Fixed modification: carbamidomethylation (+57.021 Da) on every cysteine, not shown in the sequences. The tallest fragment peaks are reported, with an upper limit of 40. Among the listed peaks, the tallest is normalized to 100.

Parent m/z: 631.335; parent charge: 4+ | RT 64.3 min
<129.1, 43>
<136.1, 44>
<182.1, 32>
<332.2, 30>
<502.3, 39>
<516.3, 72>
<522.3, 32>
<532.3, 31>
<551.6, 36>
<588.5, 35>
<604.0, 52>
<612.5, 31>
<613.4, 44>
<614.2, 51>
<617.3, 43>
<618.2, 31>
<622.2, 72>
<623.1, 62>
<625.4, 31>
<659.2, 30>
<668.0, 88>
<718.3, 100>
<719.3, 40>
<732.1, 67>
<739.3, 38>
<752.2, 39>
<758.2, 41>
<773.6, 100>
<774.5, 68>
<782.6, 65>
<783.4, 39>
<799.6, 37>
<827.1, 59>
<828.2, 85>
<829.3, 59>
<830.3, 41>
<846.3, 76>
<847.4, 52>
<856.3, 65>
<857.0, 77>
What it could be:
- ISKLELHQQEQQTLQTDAVNAK: 99%
Mods: none | Theoretical neutral mass: 2521.3136 Da | Explained intensity: 31% | Bonds covered: 8 of 21 | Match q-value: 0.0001 | Source protein: Transmembrane and coiled-coil domain protein 3 (Tmcc3, Q8R310) | Protein positions: 387-408 | Taxon: Mus musculus | Observed mass: 2521.311 Da
Peak labels: 718.3 [y7]; 668.0 [b11 2+]; 846.3 [y8]; 732.1 [b12 2+ or y19 3+]; 782.6 [b13 2+]; 604.0 [b10 2+]; 847.4 [y8 isotope]; 617.3 [y6]; 719.3 [y7 isotope]; 502.3 [y5]; 332.2 [y3]

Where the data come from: The analysed material came from Mus musculus. Recorded for this sample: material: foetal testis; time: embryonic day 16.5; genotype: Spocd1 HA-tagged (Spocd1HA/+); treatment: benzonase; extract: anti-HA immunoprecipitation. Protease: trypsin. Measured on Orbitrap Fusion Lumos (HCD). Low-resolution MS/MS; allow 0.5 m/z on fragment masses.